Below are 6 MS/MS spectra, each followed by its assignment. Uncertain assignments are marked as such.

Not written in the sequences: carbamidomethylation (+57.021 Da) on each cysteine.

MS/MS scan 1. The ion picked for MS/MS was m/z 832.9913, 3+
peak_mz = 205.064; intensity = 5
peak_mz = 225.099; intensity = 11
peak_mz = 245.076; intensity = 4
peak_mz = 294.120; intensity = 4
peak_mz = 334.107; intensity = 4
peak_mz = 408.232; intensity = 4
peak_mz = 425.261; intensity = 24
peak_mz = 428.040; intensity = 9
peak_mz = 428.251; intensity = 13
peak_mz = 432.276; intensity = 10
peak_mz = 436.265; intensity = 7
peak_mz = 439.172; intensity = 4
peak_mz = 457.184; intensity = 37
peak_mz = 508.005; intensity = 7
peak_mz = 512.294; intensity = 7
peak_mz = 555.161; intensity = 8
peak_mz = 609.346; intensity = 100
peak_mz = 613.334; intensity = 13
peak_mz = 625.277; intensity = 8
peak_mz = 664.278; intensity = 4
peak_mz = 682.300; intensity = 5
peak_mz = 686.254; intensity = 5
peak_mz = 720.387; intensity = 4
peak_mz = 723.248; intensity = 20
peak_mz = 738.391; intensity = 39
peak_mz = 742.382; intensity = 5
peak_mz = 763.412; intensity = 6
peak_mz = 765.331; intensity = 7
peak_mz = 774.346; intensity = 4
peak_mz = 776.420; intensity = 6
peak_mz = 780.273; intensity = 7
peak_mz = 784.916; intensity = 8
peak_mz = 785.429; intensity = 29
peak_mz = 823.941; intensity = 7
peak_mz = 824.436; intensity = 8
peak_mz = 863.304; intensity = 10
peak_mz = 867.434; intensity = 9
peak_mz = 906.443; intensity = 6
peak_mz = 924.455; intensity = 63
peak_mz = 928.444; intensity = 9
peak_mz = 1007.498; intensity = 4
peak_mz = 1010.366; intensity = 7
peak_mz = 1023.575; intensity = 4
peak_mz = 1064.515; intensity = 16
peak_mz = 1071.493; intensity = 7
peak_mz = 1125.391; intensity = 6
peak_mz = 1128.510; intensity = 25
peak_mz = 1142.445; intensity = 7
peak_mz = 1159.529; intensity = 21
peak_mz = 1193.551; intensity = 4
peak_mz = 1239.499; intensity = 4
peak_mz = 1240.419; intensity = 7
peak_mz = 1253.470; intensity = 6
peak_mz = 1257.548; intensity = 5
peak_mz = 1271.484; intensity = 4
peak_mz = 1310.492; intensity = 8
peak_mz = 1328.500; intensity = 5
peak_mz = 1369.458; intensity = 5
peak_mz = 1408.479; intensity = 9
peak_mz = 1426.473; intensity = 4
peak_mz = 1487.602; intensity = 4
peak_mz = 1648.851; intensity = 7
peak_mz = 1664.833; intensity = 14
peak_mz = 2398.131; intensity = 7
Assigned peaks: y3 (425.261), y4 (512.294), y5 (609.346), y6 (738.391), y7 (867.434), y8 (924.455), y9 (1071.493), y10 (1128.510), y11 (1257.548), y13 (1487.602), b2 (225.099), b4 (555.161), b6 (723.248), b7 (780.273), b9 (1010.366), b10 (1125.391), b11 (1240.419), b12 (1369.458), b13 (1426.473), y3-NH3 (408.232), y6-H2O (720.387), y8-H2O (906.443), y10-CH4SO (1064.515), y11-CH4SO (1193.551), b3-H3PO4 (294.120), b4-H3PO4 (457.184), b6-H3PO4 (625.277), b7-H3PO4 (682.300), b8-H2O (863.304), b11-H3PO4 (1142.445), b12-H3PO4 (1271.484), b13-H3PO4 (1328.500), b13-H2O (1408.479), internal GM[+15.9949] (205.064), internal ED (245.076), internal EGM[+15.9949] (334.107)
Match: HSS[+79.9663]YPAGTEDDEGM[+15.9949]GEEPSPFR[+6.0201]
Certainty: high
Next best: HS[+79.9663]SYPAGTEDDEGM[+15.9949]GEEPSPFR[+6.0201] (very low)
The site of the modification is ambiguous.

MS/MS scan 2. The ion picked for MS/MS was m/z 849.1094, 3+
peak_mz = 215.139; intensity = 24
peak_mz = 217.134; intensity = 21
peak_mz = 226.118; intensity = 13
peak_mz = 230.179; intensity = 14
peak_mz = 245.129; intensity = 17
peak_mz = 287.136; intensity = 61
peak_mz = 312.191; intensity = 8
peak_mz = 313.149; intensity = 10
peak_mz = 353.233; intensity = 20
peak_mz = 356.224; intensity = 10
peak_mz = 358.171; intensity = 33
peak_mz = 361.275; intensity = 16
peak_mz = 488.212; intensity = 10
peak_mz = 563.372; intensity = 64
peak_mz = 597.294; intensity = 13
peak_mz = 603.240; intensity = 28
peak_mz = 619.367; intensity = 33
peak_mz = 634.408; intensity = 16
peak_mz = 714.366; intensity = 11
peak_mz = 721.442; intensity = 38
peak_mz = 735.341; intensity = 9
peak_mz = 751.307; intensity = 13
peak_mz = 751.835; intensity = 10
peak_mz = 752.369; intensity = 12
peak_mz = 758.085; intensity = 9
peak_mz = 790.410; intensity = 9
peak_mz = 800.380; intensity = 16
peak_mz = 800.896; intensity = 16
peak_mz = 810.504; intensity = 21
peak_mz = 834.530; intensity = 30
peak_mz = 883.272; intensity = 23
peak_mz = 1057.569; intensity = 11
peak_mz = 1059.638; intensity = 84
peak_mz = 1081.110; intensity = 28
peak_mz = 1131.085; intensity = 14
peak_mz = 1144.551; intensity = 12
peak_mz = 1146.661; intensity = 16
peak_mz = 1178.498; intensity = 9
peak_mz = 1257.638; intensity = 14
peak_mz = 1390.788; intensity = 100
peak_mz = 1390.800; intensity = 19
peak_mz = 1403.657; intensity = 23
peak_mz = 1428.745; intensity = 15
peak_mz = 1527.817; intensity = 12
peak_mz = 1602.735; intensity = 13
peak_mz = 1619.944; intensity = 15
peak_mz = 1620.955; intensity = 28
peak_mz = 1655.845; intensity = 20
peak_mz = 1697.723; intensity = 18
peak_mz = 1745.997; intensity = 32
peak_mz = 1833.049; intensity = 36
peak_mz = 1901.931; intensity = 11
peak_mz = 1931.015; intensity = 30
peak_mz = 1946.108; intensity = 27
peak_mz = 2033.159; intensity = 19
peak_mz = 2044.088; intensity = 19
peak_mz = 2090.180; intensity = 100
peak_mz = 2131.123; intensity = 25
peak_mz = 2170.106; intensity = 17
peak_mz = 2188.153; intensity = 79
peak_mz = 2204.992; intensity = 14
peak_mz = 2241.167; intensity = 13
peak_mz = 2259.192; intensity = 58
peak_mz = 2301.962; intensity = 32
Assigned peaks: y3 (353.233), y5 (563.372), y6 (634.408), y7 (721.442), y8 (834.530), y10 (1059.638), y11 (1146.661), y13 (1390.788), y15 (1619.944), y18 (1931.015), y19 (2044.088), y20 (2131.123), y21 (2188.153), y22 (2259.192), b3 (287.136), b4 (358.171), y17-H3PO4 (1745.997), y18-H3PO4 (1833.049), y19-H3PO4 (1946.108), y20-H3PO4 (2033.159), y21-H3PO4 (2090.180), y22-H2O (2241.167), y22-H3PO4 2+ (1081.110), b7-H2O (597.294), b12-H3PO4 (1057.569), b15-NH3 2+ (735.341), internal IT (215.139), internal PF-CO (217.134), internal PQ (226.118), internal PK[+4.0251] (230.179), internal PF (245.129), internal PIT (312.191), internal SPQ (313.149), y15 isotope (1620.955)
Match: TGQAGSLSGS[+79.9663]PK[+4.0251]PFSPQLSAPITTK[+4.0251]
Certainty: high

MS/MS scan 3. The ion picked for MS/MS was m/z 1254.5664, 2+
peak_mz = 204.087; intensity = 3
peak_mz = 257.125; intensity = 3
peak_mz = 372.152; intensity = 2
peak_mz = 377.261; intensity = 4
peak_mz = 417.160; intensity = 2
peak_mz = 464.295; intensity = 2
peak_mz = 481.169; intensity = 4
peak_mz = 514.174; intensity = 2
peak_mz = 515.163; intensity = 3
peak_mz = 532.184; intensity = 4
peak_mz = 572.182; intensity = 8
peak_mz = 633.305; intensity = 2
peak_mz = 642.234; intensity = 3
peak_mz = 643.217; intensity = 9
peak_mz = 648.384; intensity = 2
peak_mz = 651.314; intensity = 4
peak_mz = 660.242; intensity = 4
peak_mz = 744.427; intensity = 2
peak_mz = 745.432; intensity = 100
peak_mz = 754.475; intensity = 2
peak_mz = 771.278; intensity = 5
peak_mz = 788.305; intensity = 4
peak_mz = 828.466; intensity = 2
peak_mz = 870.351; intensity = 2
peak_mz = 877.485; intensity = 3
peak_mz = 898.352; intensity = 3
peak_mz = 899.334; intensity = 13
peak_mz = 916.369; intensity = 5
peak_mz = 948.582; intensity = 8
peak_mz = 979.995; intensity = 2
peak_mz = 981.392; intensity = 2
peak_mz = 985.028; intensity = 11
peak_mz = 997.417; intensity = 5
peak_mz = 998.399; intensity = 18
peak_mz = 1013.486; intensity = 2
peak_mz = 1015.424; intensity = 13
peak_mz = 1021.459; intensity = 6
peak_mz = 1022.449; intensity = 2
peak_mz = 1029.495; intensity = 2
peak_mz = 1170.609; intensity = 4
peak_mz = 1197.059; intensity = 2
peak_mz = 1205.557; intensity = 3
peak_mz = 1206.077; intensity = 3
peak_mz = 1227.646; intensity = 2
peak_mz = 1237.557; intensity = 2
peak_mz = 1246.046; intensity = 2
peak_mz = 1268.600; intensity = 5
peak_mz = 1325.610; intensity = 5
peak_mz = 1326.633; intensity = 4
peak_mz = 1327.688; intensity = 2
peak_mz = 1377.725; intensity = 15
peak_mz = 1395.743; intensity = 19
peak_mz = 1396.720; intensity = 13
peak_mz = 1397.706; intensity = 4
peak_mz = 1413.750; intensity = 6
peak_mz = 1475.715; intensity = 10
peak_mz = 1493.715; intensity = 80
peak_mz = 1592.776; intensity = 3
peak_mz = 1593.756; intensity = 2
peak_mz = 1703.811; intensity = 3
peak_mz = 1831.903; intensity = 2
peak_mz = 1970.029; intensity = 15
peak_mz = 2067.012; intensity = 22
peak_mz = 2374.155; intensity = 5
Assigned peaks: y3 (377.261), y4 (464.295), y6 (648.384), y7 (745.432), y9 (1013.486), y12 (1268.600), y13 (1325.610), y15 (1493.715), y16 (1592.776), b3 (372.152), b4 (532.184), b6 (660.242), b7 (788.305), b8 (916.369), b9 (1015.424), y8-H3PO4 (828.466), y12-H3PO4 (1170.609), y13-H3PO4 (1227.646), y15-H3PO4 (1395.743), y15-H2O (1475.715), y17-NH3 (1703.811), y18-NH3 (1831.903), b4-H2O (514.174), b4-NH3 (515.163), b5-NH3 (572.182), b6-H2O (642.234), b6-NH3 (643.217), b7-NH3 (771.278), b8-H2O (898.352), b8-NH3 (899.334), b9-H2O (997.417), b9-NH3 (998.399), precursor-NH3 2+ (1246.046), internal QQ (257.125), internal CGAQ (417.160)
Match: QENCGAQQVPAGPGTST[+79.9663]PPSSPVR[+6.0201]
Certainty: high
Next best: QENCGAQQVPAGPGTS[+79.9663]TPPSSPVR[+6.0201] (very low)
The site of the modification is ambiguous.

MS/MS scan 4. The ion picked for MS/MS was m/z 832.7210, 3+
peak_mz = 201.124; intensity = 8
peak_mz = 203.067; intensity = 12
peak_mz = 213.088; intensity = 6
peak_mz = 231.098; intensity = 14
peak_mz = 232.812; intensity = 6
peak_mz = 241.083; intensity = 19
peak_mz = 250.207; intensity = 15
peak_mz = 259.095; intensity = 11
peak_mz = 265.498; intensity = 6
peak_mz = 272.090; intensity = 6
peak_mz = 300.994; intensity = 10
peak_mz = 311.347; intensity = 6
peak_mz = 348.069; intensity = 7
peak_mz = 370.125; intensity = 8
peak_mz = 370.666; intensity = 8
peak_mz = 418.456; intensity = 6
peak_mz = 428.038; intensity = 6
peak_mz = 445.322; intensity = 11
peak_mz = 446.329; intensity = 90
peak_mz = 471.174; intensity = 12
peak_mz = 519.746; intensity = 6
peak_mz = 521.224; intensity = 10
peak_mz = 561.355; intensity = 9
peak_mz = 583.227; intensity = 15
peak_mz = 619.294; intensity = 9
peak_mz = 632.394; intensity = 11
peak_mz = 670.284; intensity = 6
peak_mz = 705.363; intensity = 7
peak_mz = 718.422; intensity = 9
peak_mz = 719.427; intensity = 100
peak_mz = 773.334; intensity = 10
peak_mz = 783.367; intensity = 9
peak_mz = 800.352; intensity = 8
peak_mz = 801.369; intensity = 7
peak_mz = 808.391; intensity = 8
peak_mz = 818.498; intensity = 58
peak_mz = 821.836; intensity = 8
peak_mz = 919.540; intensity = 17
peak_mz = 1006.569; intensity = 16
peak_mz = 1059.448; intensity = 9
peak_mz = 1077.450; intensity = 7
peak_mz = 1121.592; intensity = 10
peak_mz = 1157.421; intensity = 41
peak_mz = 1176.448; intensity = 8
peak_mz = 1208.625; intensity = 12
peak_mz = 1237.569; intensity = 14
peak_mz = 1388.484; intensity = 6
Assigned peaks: y2 (250.207), y4 (446.329), y5 (561.355), y6 (632.394), y7 (719.427), y8 (818.498), y9 (919.540), y10 (1006.569), y11 (1121.592), y12 (1208.625), b2 (259.095), b2-H2O (241.083), b3-H2O (370.125), b4-H2O (471.174), b10-H3PO4 (1077.450), b10-H2O (1157.421), a2 (231.098), internal LS (201.124), internal SD (203.067), internal DP (213.088)
Match: EEETK[+4.0251]TS[+79.9663]NGDLSDSTVSADPVVK[+4.0251]
Certainty: low
Next best: EEET[+79.9663]K[+4.0251]TSNGDLSDSTVSADPVVK[+4.0251] (very low); EEETK[+4.0251]T[+79.9663]SNGDLSDSTVSADPVVK[+4.0251] (very low)
The site of the modification is ambiguous.

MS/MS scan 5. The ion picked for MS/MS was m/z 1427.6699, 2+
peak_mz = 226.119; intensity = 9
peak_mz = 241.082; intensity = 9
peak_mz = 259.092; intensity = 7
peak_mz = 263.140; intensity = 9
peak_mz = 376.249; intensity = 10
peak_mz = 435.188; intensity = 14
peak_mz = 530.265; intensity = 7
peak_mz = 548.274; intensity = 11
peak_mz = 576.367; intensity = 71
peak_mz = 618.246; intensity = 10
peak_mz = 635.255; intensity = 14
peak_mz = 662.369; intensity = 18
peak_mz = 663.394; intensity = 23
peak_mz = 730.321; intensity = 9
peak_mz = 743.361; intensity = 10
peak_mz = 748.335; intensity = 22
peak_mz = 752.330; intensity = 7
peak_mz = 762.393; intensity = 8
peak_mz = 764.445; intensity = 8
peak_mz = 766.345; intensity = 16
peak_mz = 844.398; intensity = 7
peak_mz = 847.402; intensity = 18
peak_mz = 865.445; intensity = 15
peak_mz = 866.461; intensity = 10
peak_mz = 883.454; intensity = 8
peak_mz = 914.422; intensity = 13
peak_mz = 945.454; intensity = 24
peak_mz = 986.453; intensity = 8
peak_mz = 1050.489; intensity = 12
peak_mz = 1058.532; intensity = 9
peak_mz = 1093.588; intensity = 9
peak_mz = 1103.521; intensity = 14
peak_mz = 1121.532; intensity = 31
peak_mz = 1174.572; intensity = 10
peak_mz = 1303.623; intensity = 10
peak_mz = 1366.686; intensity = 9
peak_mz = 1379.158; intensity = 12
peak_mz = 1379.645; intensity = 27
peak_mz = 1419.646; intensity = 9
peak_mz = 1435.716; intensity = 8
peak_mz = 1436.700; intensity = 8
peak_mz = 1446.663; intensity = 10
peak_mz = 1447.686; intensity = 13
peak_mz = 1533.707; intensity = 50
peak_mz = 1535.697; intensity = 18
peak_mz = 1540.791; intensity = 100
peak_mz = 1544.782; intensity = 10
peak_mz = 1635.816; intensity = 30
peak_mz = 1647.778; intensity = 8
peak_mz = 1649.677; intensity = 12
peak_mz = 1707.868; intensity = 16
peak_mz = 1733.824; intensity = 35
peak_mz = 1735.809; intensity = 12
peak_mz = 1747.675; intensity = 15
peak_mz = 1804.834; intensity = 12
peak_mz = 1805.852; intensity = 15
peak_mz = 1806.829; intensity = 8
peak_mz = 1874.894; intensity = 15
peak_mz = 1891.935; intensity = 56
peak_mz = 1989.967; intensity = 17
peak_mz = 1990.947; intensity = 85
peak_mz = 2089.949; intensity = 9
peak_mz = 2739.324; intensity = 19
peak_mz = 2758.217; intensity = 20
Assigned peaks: y5 (576.367), y6 (663.394), y7 (764.445), y8 (945.454), y9 (1058.532), y13 (1446.663), y14 (1533.707), y16 (1733.824), y17 (1804.834), y19 (1989.967), b4 (435.188), b5 (548.274), b7 (766.345), b10 (1050.489), b11 (1121.532), y14-H3PO4 (1435.716), y16-H3PO4 (1635.816), y19-H3PO4 (1891.935), y19-H2O 2+ (986.453), b5-H2O (530.265), b7-H2O (748.335), b8-H2O (847.402), b11-H2O (1103.521), b13-H2O (1303.623), b15-H2O (1447.686), b16-NH3 (1535.697), internal PQ (226.119), y17 isotope (1805.852)
Match: SFAELSMVGQASISGSEDIT[+79.9663]TSPQLSK[+4.0251]
Certainty: low
Next best: SFAELSMVGQASISGSEDITTS[+79.9663]PQLSK[+4.0251] (very low); SFAELSMVGQASISGSEDITT[+79.9663]SPQLSK[+4.0251] (very low)
The site of the modification is ambiguous.

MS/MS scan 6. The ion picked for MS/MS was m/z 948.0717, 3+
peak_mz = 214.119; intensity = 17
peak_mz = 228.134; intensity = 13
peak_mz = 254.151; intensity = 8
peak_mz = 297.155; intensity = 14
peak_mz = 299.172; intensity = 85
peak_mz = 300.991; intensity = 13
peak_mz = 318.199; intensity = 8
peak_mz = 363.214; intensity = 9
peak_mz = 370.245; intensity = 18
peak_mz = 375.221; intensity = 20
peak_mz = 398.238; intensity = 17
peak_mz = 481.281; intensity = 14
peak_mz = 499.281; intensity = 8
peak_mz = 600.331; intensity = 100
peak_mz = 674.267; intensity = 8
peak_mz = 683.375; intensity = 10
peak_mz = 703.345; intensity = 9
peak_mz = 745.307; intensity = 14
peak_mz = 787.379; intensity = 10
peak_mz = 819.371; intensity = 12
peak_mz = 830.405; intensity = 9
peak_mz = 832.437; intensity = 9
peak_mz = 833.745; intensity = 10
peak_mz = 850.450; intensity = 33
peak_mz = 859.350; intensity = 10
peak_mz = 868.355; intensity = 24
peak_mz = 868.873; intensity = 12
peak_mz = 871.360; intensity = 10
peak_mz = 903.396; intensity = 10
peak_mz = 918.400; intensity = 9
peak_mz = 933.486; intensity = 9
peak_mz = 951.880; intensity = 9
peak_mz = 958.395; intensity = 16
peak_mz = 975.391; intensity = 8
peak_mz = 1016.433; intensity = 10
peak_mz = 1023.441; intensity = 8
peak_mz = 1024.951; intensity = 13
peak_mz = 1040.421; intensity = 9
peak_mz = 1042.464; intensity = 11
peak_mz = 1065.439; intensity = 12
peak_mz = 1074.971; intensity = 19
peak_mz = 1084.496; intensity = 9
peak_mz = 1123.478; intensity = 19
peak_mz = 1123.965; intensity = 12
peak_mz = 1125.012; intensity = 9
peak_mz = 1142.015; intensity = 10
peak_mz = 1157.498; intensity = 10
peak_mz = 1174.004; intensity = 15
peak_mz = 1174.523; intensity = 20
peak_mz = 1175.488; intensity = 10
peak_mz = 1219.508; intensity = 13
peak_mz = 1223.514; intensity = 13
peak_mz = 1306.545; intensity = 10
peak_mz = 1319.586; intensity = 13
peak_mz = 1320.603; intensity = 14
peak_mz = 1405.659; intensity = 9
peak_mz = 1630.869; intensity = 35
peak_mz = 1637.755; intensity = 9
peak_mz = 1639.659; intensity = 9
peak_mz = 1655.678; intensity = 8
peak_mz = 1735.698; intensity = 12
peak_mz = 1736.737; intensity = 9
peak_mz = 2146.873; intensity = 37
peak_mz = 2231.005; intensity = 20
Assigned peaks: y2 (318.199), y3 (375.221), y5 (600.331), y9 (1219.508), y10 (1306.545), y14 (1735.698), y14 2+ (868.355), y17 2+ (1065.439), b3 (299.172), b4 (398.238), b5 (499.281), y6-H3PO4 (683.375), y7-H3PO4 (830.405), y14-H3PO4 (1637.755), y14-H3PO4 2+ (819.371), y14-H2O 2+ (859.350), y17-H3PO4 2+ (1016.433), y18-H3PO4 (2146.873), y19-H3PO4 2+ (1123.478), y20-H3PO4 2+ (1174.004), b5-H2O (481.281), a4 (370.245), internal NV (214.119), internal LN (228.134)
Match: ALNVTVDVQS[+79.9663]PACTSYQM[+15.9949]T[+79.9663]PQGHR[+6.0201]
Certainty: very high

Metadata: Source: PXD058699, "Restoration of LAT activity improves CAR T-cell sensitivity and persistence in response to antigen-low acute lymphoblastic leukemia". Biological source: Homo sapiens. SDS/TCEP lysis, SP3 digestion with Lys-C/trypsin, TiO2 then Fe-NTA phosphopeptide enrichment, high-pH C18 fractionation into 12 concatenated fractions; SILAC (light/medium/heavy) analysed on Q Exactive HF-X. Proteins were subjected to digestion with trypsin. The experiment used Q Exactive HF-X as its mass spectrometer. Note that fragments of known charge are reported as if singly charged.